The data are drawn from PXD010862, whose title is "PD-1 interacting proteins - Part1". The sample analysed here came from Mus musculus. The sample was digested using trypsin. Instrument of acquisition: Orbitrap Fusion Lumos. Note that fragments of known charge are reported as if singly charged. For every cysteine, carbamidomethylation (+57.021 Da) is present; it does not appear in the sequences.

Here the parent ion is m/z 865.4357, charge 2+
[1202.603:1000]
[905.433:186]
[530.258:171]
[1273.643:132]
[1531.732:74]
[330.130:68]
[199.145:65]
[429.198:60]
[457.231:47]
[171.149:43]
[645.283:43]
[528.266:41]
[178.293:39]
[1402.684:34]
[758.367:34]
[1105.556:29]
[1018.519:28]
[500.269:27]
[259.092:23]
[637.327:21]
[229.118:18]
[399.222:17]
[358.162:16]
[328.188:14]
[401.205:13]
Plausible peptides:
#1 VVEEAPSIFLDPET(fo)R - 0.85
Mods: formylation on T14
Taxon: Mus musculus
Precursor neutral mass: 1728.857 Da
Stretches of unproven order: P12-R15
Fragment matches: {"530.258": "y4", "645.283": "y5", "758.367": "y6", "905.433": "y7", "1018.519": "y8", "1105.556": "y9", "1202.603": "y10", "1273.643": "y11", "637.327": "y11^2", "1402.684": "y12", "1531.732": "y13", "199.145": "b2", "328.188": "b3", "457.231": "b4", "528.266": "b5", "171.149": "a2", "500.269": "a5", "229.118": "internal VE", "259.092": "internal EE", "330.130": "internal EEA", "358.162": "internal VEE", "429.198": "internal VEEA"}